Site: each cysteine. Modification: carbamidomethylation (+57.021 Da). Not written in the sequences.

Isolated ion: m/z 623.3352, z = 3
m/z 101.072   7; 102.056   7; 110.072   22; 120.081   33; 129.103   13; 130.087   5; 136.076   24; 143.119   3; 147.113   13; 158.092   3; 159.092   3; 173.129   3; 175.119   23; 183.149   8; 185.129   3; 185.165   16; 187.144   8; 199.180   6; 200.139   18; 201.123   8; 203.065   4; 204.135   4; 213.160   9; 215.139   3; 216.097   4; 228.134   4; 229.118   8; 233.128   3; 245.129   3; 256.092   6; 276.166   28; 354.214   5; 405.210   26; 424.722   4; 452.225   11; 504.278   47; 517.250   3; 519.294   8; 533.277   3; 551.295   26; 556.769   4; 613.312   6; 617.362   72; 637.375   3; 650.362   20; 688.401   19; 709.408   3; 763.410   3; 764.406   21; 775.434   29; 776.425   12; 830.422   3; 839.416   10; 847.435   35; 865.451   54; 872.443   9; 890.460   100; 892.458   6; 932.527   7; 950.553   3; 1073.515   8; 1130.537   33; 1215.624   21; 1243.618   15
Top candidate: NLSHVVNTIDSAIVETR, firm
Modified residues: none | Calculated monoisotopic mass: 1866.9799 Da | Share of listed intensity explained: 69% | Source protein: Uncharacterized protein (Tb11.55.0017, Q386Z2) | Protein's organism: Trypanosoma brucei | Observed mass: 1866.984 Da | Stretches of unproven order: N1-L2, S3-H4
Annotated peaks: [(102.056, "immonium E"), (110.072, "immonium H"), (158.092, "y1-17"), (173.129, "int LS-28"), (175.119, "y1"), (185.129, "int AI"), (185.165, "int IV-28"), (187.144, "int TI-28"), (200.139, "a2"), (201.123, "int LS"), (203.065, "int DS"), (213.160, "int IV"), (215.139, "int TI"), (216.097, "int NT"), (228.134, "b2"), (229.118, "int ID"), (276.166, "y2"), (405.210, "y3"), (424.722, "b8-17^2"), (452.225, "b4"), (504.278, "y4"), (533.277, "b5-18"), (551.295, "b5"), (617.362, "y5"), (650.362, "b6"), (688.401, "y6"), (764.406, "b7"), (775.434, "y7"), (847.435, "b16^2"), (865.451, "b8"), (872.443, "y8-18"), (890.460, "y8")]

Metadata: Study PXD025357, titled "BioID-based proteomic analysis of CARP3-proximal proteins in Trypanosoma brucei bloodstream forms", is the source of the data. Sample from Trypanosoma brucei. Sample details: material: cells; time: bloodstream form. Digestion of the proteins employed trypsin. Which instrument? Q Exactive. Fragment peaks have been charge-reduced to 1+ wherever their charge could be determined.